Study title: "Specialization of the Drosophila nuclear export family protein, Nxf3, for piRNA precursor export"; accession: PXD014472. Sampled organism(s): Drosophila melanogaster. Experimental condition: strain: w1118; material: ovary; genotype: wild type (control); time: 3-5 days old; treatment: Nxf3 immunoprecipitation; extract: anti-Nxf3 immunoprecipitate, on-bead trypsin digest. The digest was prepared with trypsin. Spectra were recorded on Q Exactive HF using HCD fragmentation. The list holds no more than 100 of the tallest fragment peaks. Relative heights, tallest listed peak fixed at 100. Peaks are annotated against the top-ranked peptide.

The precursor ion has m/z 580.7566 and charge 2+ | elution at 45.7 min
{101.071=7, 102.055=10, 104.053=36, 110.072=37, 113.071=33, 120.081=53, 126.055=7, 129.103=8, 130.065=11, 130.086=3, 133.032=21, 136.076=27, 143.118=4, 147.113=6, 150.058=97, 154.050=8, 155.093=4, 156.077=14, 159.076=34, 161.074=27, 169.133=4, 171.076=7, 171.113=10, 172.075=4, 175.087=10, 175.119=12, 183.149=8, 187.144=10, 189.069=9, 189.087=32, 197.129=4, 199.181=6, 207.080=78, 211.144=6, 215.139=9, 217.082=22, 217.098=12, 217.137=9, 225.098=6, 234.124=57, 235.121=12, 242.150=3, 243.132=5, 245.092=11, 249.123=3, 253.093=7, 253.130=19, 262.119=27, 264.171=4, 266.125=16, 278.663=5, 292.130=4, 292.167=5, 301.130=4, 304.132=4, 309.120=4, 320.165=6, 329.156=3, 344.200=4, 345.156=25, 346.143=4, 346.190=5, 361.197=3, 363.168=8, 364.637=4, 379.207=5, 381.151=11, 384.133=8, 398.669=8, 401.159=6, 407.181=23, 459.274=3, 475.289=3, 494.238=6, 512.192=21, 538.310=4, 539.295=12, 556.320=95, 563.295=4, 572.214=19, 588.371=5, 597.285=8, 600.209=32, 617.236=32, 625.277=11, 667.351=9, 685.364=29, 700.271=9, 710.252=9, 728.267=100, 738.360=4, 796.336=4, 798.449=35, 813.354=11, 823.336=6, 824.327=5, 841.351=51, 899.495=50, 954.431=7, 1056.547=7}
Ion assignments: y(1) 150.058 | y(2) 207.080 | y(3) 320.165 | b(2) 217.082 | b(5) 600.209 | b(6) 728.267 | b(6)++ 364.637 | b(7) 841.351 | b(8) 954.431 | y(2)-H2O 189.069 | b(6)-H2O 710.252 | b(7)-H2O 823.336 | b(7)-NH3 824.327 | a(2) 189.087 | a(5) 572.214 | a(6) 700.271 | a(7) 813.354 | HQI internal 379.207 | DHQ internal 381.151 | MDH internal 384.133 | DHQI internal 494.238 | MDHQ internal 512.192 | imm. Q 101.071 | imm. E 102.055 | imm. M 104.053 | imm. H 110.072
Top hit: SEMDHQILGM
Probability correct: 0.98
Modifications: none; Elemental formula: C47H77N13O17S2; Calculated mass: 1159.5002 Da; Precursor mass error: -1.3 ppm; Backbone bonds with an ion: 6 of 9; Peptide ends: one end was not made by the enzyme